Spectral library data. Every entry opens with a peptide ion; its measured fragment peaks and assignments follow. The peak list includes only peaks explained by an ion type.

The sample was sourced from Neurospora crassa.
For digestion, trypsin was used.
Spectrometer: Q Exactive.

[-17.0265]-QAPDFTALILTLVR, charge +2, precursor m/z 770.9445
101.07 17 immonium Q
120.08 76 immonium F
175.12 56 y1
185.09 15 int PD-CO
213.09 100 int PD
215.14 12 int LT
274.19 13 y2
360.16 15 int PDF
387.27 11 y3
395.16 27 b4
488.32 24 y4
601.40 54 y5
625.26 41 b6-H2O
643.27 13 b6
696.30 25 b7-H2O
714.49 61 y6
827.57 56 y7
898.61 71 y8
999.66 50 y9
How sure: firm, 99%

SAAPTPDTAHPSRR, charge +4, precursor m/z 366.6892
110.07 100 immonium H
112.09 23 immonium R-NH3
131.08 82 a2
159.08 73 b2
171.11 41 int PT-CO
175.12 61 y1
199.11 26 int PT
230.11 18 b3
235.12 28 int HP
258.16 40 y4++
318.17 20 y5-NH3++
346.18 16 y9+++
412.73 48 y7++
470.24 28 y8++
498.28 19 y4-NH3
515.31 24 y4
518.77 50 y9++
635.34 31 y5-NH3
How sure: firm, 99%